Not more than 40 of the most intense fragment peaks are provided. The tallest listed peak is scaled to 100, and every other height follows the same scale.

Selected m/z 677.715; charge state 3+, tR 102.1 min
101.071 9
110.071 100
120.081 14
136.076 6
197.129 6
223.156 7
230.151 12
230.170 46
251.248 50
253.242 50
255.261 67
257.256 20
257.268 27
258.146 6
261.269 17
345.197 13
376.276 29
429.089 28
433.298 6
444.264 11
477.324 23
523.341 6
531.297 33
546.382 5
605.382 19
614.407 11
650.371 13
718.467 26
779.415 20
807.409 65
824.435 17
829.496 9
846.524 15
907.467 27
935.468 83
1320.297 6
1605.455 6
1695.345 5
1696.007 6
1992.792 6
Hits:
1. (+229.16)-DVSFEQHIQLQTK(+229.16) (almost certain, 99%)
Modifications: a TMT 6/10/11-plex tag on the N-terminus and a TMT 6/10/11-plex tag on K13; Calculated mass: 2030.1202 Da; Intensity explained: 59%; Bond coverage: 10 of 12; Measured neutral mass: 2030.123 Da
Marked peaks: 101.071 Q immonium, 110.071 H immonium, 120.081 F immonium, 230.170 tag ion, 345.197 b1, 376.276 y1, 444.264 b2, 477.324 y2, 531.297 b3, 605.382 y3, 718.467 y4, 779.415 a5, 807.409 b5, 829.496 y5-17, 846.524 y5, 907.467 a6, 935.468 b6

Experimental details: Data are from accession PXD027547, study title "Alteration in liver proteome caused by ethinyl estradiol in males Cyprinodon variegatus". Sample source (organism): Cyprinodon variegatus. Sample details: run type: fraction series; material: liver; sex: male; TMT mix: 5 ethinyl estradiol 100 ng/L pools and 5 solvent control (DMSO) pools; time: 7 days exposure. Proteolysis was carried out with trypsin. The experiment used LTQ Orbitrap Elite as its mass spectrometer.